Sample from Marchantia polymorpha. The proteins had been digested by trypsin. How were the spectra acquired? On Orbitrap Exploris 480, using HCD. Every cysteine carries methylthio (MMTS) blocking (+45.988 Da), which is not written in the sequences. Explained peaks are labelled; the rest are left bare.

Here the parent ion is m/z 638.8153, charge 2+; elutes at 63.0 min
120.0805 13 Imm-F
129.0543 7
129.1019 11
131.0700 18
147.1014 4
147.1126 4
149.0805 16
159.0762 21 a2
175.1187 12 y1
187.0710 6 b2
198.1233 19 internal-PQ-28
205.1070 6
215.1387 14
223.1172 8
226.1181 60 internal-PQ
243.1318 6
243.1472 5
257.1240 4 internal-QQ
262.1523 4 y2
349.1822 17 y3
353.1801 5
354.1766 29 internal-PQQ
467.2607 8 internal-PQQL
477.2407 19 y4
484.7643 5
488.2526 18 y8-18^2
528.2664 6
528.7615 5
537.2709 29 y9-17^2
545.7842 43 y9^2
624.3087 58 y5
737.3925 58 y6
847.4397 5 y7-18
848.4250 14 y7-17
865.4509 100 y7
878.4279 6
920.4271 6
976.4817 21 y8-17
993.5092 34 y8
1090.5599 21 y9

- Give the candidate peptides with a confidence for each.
  DAPQQLFQSSR
Confidence: near certain, 99%

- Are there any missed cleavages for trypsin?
  Missed cleavages: none.

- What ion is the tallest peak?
  m/z 865.4509 is assigned as y7, that is, the last 7 residues (QLFQSSR), charge 1+.